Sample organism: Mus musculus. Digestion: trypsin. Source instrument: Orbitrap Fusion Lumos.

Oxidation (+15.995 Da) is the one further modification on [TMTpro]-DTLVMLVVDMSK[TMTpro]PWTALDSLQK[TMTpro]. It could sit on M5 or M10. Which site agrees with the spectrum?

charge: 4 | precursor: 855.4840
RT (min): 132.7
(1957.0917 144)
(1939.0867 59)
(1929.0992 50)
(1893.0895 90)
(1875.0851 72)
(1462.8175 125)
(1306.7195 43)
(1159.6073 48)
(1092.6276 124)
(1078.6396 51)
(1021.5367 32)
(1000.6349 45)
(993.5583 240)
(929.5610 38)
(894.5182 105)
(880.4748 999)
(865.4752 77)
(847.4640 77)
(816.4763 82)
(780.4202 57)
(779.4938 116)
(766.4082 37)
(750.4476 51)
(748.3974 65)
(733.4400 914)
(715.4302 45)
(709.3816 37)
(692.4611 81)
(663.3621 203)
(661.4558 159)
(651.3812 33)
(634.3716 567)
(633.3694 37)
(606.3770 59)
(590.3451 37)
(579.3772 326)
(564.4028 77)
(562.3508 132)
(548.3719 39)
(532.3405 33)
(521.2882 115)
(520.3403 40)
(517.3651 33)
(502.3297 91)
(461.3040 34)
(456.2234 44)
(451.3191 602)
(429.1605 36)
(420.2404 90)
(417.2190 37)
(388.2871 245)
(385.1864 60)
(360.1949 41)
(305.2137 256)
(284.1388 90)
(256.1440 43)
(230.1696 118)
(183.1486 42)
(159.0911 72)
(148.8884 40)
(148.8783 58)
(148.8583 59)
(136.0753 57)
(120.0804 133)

When tested against b5 at 880.4748, b6 at 993.5583 and b7 at 1092.6276, the placement at M5 holds and the placement at M10 does not. The peptide is [TMTpro]-DTLVM[Oxidation]LVVDMSK[TMTpro]PWTALDSLQK[TMTpro]; the site is M5.

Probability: 99%
Assigned peaks: 159.0911 [imm(W)], 256.1440 [PW-CO internal], 284.1388 [PW internal], 305.2137 [tag ion], 360.1949 [LVM[Oxidation] internal], 385.1864 [PWT internal], 420.2404 [b1], 451.3191 [y1], 456.2234 [PWTA internal], 502.3297 [SK[TMTpro]-H2O internal], 520.3403 [SK[TMTpro] internal], 521.2882 [b2], 562.3508 [y2-NH3], 579.3772 [y2], 590.3451 [y8++], 606.3770 [a3], 633.3694 [MSK[TMTpro]-H2O internal], 634.3716 [b3], 651.3812 [MSK[TMTpro] internal], 692.4611 [y3], 715.4302 [b4-H2O], 733.4400 [b4], 766.4082 [DMSK[TMTpro] internal], 779.4938 [y4], 816.4763 [b5-CH4SO], 880.4748 [b5], 894.5182 [y5], 929.5610 [b6-CH4SO], 993.5583 [b6], 1078.6396 [y7], 1092.6276 [b7], 1306.7195 [b9], 1462.8175 [y10], 1893.0895 [b12-CH4SO], 1929.0992 [a12], 1939.0867 [b12-H2O], 1957.0917 [b12]